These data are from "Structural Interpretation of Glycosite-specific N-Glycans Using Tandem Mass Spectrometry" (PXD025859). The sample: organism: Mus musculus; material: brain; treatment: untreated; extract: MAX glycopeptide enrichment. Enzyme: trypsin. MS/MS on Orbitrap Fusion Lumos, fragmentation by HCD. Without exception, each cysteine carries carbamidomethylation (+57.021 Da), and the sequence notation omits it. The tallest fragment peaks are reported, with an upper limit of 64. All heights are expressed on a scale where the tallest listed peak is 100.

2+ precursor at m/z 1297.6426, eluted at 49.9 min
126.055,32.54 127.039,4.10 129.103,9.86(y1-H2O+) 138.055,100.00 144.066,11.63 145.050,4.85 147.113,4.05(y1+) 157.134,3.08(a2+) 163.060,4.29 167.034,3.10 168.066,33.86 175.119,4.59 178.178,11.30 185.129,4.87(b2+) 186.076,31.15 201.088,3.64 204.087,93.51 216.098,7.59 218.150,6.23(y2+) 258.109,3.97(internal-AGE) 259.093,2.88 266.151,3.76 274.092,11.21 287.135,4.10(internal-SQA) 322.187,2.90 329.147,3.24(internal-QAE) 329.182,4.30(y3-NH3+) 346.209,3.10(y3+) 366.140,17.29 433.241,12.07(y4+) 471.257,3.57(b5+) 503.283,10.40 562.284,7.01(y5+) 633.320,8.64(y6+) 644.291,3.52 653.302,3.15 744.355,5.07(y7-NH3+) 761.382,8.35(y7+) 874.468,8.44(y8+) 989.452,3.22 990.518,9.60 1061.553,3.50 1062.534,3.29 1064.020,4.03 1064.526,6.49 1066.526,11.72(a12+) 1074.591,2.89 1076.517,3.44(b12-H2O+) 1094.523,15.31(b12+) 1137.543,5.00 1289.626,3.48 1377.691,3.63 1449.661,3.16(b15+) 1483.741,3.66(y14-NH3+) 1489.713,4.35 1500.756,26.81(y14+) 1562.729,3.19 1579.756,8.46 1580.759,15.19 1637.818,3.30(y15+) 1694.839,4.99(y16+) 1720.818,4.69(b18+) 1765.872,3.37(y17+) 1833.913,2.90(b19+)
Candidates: {"ALSQAGEATAGHPEEATVIQAESQAK": "near certain"}
Modifications: none
Molecular formula: C108H176N32O42
Explained intensity: 28%
Bonds covered: 15 of 25
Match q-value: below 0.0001
From protein: A-kinase anchor protein 5 (Akap5, D3YVF0)
Precursor neutral mass: 2593.271 Da